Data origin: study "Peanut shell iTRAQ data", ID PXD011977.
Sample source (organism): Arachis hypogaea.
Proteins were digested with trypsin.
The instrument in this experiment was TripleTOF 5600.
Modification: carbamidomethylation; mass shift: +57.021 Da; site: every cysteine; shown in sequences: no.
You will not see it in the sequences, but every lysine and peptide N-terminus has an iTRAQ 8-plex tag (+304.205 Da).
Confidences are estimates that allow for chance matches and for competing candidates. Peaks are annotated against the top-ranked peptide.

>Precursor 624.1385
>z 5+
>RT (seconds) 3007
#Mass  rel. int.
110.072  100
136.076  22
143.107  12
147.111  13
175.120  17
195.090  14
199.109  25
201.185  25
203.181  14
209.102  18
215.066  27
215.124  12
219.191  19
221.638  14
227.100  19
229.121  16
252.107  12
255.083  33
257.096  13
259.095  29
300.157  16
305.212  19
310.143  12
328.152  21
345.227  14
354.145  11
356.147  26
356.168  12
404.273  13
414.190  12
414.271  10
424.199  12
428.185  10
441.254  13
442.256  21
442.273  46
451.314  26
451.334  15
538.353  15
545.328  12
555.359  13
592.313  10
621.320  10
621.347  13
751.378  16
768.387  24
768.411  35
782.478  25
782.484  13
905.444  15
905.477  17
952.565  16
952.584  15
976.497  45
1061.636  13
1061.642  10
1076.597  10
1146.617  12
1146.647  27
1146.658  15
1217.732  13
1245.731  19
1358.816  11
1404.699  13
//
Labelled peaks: y1 +R = 175.120 | y3 +VA = 345.227 | y5 +FE = 621.347 | y6 +F = 768.411 | y7 +H = 905.477 | y8 +A = 976.497 | y10 +AV = 1146.617 | y12 +EE = 1404.699 | y13^2 +P = 751.378 | b1 +H = 442.273 | b1^2 = 221.638 | b2 +I = 555.359 | b4 +LN = 782.484 | b6 +LG = 952.584 | b7^2 +H = 545.328 | b8 +G = 1146.658 | b9 +V = 1245.731 | b10 +L = 1358.816 | y4-17^2 = 229.121 | a1 = 414.271 | EAV internal = 300.157 | TPE-18 internal = 310.143 | TPE internal = 328.152 | PEE internal = 356.147 | immonium H = 110.072 | intact tag = 305.212
ID: HILNLGHGVLVGTPEEAVAHFFEVAR
Probability: 0.99
Modified residues: only the fixed ones
Formula: C136[13C]7H222N39[15N]O38
Mass error: -10.0 ppm
Share of listed intensity explained: 47%
Bonds covered: 17 of 25
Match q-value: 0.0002
Order taken from the database: L3-N4, L5-G6, V11-T13, A17-V18, F22-E23, V24-A25